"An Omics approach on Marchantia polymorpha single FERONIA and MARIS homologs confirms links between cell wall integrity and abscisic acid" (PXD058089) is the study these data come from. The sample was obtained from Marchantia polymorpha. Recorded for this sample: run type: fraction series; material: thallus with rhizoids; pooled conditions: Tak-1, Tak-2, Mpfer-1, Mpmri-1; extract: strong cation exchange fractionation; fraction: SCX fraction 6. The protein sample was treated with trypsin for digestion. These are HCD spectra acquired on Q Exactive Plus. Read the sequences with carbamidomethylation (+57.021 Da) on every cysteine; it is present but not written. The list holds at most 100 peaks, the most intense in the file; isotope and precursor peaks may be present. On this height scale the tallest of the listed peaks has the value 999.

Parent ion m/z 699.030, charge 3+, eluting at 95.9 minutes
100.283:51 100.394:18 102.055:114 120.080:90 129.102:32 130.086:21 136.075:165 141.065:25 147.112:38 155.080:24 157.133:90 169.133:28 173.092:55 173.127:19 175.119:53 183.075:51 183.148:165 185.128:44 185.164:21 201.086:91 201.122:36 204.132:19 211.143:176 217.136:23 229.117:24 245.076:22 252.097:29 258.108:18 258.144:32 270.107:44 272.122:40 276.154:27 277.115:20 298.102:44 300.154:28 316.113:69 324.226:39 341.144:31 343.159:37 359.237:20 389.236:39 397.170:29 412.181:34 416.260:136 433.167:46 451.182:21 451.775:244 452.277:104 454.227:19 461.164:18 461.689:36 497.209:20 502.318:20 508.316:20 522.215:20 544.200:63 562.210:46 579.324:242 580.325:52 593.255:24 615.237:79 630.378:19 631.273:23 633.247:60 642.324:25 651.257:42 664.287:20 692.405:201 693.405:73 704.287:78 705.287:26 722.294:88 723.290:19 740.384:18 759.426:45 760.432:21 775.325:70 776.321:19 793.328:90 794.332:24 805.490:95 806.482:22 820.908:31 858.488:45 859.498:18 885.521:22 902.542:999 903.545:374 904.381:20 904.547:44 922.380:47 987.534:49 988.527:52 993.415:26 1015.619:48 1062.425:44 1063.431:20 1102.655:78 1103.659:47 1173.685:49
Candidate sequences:
* EADYTAAAEASLPLIYGALR - 99%
Theoretical neutral mass: 2094.0633 Da
Explained intensity: 77%
Measured neutral mass: 2094.068 Da
Assignments:
902.542  y8+
903.545  y8+ isotope
451.775  y8++
579.324  y5+
692.405  y6+
211.143  LP internal
136.075  Y immonium
183.148  LP-CO internal
416.260  y4+
102.055  a1+
452.277  y8++ isotope
805.490  y7+
201.086  b2+
157.133  AL-CO internal
793.328  b8+
722.294  b7+
1102.655  y10+
704.287  b7-H2O+
693.405  y6+ isotope
775.325  b8-H2O+
316.113  b3+
633.247  b6-H2O+
173.092  a2+
175.119  y1+
580.325  y5+ isotope
183.075  b2-H2O+
1173.685  y11+
1015.619  y9+
1103.659  y10+ isotope
922.380  b9+
562.210  b5-H2O+
1062.425  b11-H2O+
185.128  AL internal
298.102  b3-H2O+
904.547  y8+ 2nd isotope
651.257  b6+
272.122  AAE internal
324.226  LPL internal
343.159  AAAE internal
201.122  SL internal
705.287  b7-H2O+ isotope
993.415  b10+
794.332  b8+ isotope
885.521  y8-NH3+
451.182  ADYT internal
1063.431  b11-H2O+ isotope
359.237  y3+
904.381  b9-H2O+
508.316  y9++
723.290  b7+ isotope
173.127  SL-CO internal
461.164  b4-H2O+